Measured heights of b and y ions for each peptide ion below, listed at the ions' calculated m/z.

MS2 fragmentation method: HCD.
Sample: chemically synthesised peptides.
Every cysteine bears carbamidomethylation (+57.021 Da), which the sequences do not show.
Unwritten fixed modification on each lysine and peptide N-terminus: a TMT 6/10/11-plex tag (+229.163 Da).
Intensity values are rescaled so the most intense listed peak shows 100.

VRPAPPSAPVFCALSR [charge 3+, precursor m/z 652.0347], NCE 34
[175.119,37] y_1
[243.174,10] b_2++
[262.151,10] y_2
[327.218,39] b_4++
[329.239,5] b_1
[375.235,8] y_3
[375.745,51] b_5++
[377.189,4] y_6++
[424.271,27] b_6++
[446.272,22] y_4
[467.787,78] b_7++
[475.250,60] y_8++
[485.340,9] b_2
[503.306,100] b_8++
[510.768,5] y_9++
[551.832,29] b_9++
[601.366,71] b_10++
[602.811,7] y_11++
[606.303,37] y_5
[653.430,12] b_4
[674.901,27] b_11++
[753.371,81] y_6
[754.916,25] b_12++
[790.434,23] b_13++
[846.977,5] b_14++
[852.440,26] y_7
[890.492,6] b_15++
[934.567,10] b_7
[949.492,72] y_8
[1005.604,26] b_8
[1020.530,13] y_9
[1107.562,13] y_10
[1204.614,15] y_11
[1301.667,7] y_12

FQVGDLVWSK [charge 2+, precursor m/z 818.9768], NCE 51
[376.276,17] y_1
[377.239,100] b_1
[463.308,23] y_2
[505.297,74] b_2
[604.366,13] b_3
[649.387,9] y_3
[661.387,10] b_4
[748.456,2] y_4
[776.414,79] b_5
[889.498,5] b_6

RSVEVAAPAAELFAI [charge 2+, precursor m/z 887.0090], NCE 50
[132.102,14] y_1
[203.139,8] y_2
[386.271,18] b_1
[471.782,100] b_7++
[473.303,4] b_2
[520.309,40] b_8++
[555.827,38] b_9++
[572.372,7] b_3
[591.346,6] b_10++
[701.414,58] b_4
[800.483,28] b_5
[871.520,51] b_6
[942.557,51] b_7
[1110.647,6] b_9
[1181.684,3] b_10
[1310.727,5] b_11

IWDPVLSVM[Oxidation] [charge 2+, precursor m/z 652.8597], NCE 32
[166.053,79] y_1
[265.122,27] y_2
[343.254,9] b_1
[352.154,11] y_3
[465.238,6] y_4
[529.334,8] b_2
[644.361,100] b_3
[741.413,33] b_4
[840.482,85] b_5
[953.566,40] b_6
[1040.598,30] b_7
[1139.666,6] b_8